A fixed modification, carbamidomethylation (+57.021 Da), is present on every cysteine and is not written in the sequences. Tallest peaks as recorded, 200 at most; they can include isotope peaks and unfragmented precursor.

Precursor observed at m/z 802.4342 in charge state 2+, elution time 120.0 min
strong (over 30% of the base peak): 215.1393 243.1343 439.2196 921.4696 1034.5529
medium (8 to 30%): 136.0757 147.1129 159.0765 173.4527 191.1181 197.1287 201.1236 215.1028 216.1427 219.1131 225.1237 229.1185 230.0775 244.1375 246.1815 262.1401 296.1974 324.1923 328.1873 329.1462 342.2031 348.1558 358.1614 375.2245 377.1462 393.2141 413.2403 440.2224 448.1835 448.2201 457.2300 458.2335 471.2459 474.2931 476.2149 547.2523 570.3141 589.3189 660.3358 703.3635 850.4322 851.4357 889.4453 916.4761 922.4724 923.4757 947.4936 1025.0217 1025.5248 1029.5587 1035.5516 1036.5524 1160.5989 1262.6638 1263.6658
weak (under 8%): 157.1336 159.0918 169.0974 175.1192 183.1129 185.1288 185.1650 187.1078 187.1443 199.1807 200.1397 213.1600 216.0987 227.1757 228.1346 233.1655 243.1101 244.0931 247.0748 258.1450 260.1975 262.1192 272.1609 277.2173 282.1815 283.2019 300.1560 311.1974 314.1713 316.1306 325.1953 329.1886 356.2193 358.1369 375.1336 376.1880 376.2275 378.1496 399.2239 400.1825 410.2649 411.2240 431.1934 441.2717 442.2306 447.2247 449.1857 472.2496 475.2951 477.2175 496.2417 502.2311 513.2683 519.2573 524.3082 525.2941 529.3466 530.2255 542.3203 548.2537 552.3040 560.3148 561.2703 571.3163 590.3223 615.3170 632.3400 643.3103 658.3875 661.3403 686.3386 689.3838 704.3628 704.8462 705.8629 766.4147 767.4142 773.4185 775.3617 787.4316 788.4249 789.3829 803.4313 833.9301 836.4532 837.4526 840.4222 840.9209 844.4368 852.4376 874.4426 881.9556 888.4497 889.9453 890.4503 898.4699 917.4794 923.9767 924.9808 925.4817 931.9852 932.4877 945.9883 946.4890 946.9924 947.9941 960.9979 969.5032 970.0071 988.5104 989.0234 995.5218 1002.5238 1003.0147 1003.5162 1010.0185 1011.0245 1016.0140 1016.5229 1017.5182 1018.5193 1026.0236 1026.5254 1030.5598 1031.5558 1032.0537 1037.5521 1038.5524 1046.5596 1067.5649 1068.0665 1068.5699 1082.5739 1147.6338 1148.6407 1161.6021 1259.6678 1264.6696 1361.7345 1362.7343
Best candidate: ELVDILAFNDVIDK
Match probability: 0.99
Calculated monoisotopic mass: 1602.8505 Da; Error: +2.1 ppm; Backbone bonds with an ion: 12 of 13; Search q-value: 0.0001; From protein: peptidylprolyl isomerase (HMPREF0397_0661, D5RBS6); Position in protein: 76-89; Residues the ladder does not order: E1-L2
Assigned peaks: 147.11 y1; 157.13 internal LA-CO; 185.13 internal LA; 185.17 internal LV-CO; 187.11 internal VD-CO; 191.12 internal AF-CO; 199.18 internal IL-CO; 201.12 internal DI-CO; 213.16 internal LV; 215.10 internal VD; 215.14 a2; 216.14 a2 M+1; 219.11 internal AF; 225.12 b2-H2O; 227.18 internal IL; 229.12 internal DI; 230.08 internal ND; 243.13 b2; 244.14 b2 M+1; 262.12 internal FN; 262.14 y2; 324.19 b3-H2O; 325.20 b3-H2O M+1; 328.19 internal LVD; 329.15 internal NDV; 329.19 internal LVD M+1; 342.20 b3; 375.22 y3; 376.23 y3 M+1; 377.15 internal FND; 378.15 internal FND M+1; 413.24 internal DILA; 439.22 b4-H2O; 440.22 b4-H2O M+1; 441.27 internal LVDI; 442.23 internal NDVI; 448.18 internal AFND; 449.19 internal AFND M+1; 457.23 b4; 458.23 b4 M+1; 474.29 y4; 475.30 y4 M+1; 476.21 internal FNDV; 477.22 internal FNDV M+1; 542.32 a5; 552.30 b5-H2O; 570.31 b5; 571.32 b5 M+1; 589.32 y5; 590.32 y5 M+1; 686.34 y6-NH3; 703.36 y6; 704.36 y6 M+1; 850.43 y7; 851.44 y7 M+1; 852.44 y7 M+2; 921.47 y8; 922.47 y8 M+1; 923.48 y8 M+2; 1017.52 y9-NH3; 1018.52 y9-NH3 M+1; 1034.55 y9; 1035.55 y9 M+1; 1036.55 y9 M+2; 1037.55 y9 M+3; 1147.63 y10; 1148.64 y10 M+1; 1262.66 y11; 1263.67 y11 M+1; 1264.67 y11 M+2; 1361.73 y12; 1362.73 y12 M+1

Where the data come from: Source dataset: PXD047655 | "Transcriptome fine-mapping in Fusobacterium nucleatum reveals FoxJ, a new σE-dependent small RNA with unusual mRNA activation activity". Sample organism: Fusobacterium nucleatum subsp. nucleatum ATCC 23726. Recorded for this sample: strain: ATCC 23726; material: cells; genome: NZ_CP028109.1. The proteins underwent trypsin digestion. Fragmentation was carried out by HCD, with Orbitrap Fusion as the instrument.